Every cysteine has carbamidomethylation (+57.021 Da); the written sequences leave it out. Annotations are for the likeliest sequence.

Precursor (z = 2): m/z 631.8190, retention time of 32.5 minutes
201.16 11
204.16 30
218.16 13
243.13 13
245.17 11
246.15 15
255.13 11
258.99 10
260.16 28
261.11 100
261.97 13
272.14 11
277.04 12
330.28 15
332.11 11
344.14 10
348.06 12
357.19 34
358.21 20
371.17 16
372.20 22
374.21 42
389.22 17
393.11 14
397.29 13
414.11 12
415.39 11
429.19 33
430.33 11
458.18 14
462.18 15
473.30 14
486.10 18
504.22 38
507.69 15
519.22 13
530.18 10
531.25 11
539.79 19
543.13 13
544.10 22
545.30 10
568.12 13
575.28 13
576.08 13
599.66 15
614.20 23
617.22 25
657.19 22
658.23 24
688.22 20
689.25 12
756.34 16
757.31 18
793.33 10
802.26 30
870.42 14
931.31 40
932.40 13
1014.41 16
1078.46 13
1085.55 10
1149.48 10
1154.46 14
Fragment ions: 260.16 y2; 389.22 y3; 504.22 y4; 617.22 y5; 688.22 y6; 802.26 y7; 931.31 y8; 1078.46 y9; 539.79 y9++; 1149.48 y10; 332.11 b3; 243.13 y2-NH3; 486.10 y4-H2O; 575.28 b5 or y10++; 932.40 y8 isotope
Leading candidate: IAM(+15.99)ENAIDELK
ID confidence: almost certain, 99%
Alternative assignments: none in contention
Modified residues: oxidation on M3
Calculated monoisotopic mass: 1261.6224 Da
Mass error: +0.8 ppm
Matched intensity: 26%
Bond coverage: 9 of 10
From protein: 5-amino-6-(5-phospho-D-ribitylamino)uracil phosphatase YwtE (ywtE, P96741)
Neutral mass: 1261.623 Da

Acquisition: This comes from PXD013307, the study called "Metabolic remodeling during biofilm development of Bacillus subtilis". The sample comes from Bacillus subtilis subsp. subtilis NCIB 3610 = ATCC 6051 = DSM 10. Sample conditions: strain: NCIB 3610; material: pellicle biofilm cells; time: 32 h. Proteins were cut into peptides with trypsin. The experiment used HCD for fragmentation. Low-resolution MS/MS; allow 0.5 m/z on fragment masses.